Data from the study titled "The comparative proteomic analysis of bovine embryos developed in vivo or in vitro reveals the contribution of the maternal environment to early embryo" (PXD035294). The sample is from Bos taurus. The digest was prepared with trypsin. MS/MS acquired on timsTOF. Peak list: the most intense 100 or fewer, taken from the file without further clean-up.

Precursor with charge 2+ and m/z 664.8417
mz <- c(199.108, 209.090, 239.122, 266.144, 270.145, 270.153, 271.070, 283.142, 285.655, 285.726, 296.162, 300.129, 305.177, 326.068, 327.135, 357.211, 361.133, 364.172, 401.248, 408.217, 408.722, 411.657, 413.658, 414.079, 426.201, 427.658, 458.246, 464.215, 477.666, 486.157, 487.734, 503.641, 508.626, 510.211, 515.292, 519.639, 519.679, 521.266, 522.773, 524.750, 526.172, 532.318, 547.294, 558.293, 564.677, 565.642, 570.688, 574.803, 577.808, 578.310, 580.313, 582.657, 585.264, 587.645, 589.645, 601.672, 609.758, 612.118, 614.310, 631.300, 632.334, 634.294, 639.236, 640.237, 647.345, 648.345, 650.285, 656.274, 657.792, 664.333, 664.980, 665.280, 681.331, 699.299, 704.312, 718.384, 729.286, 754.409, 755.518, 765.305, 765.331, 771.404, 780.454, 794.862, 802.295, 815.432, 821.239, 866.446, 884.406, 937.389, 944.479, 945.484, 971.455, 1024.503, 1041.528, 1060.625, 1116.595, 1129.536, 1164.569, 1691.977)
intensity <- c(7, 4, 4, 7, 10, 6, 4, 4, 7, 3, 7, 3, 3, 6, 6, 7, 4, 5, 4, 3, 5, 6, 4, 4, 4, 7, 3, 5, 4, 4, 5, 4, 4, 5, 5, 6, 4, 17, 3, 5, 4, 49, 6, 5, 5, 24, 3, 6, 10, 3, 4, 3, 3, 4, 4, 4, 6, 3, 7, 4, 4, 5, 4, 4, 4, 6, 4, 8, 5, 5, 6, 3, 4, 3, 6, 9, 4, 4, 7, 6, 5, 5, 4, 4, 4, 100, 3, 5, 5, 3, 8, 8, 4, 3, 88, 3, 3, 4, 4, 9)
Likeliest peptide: SSIPEPADPLFR [confident, 99%]
Modifications: none
Molecular formula: C60H93N15O19
Calculated mass: 1327.6772 Da
Backbone bonds with an ion: 7 of 11
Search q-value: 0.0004
Source protein: E3 SUMO-protein ligase RanBP2 (RANBP2, A0A3Q1LLS4)
Position in protein: 702-713
Taxon: Bos taurus
Measured neutral mass: 1327.669 Da
Order not shown by the fragments: P9-R12
Fragment ions:
532.318	y4+
647.345	y5+
718.384	y6+
815.432	y7+
408.217	y7++
944.479	y8+
1041.528	y9+
521.266	y9++
577.808	y10++
515.292	y4-NH3+
1024.503	y9-NH3+
270.145	b3-H2O+
510.211	int(PEPAD)
578.310	y10++ 13C
945.484	y8+ 13C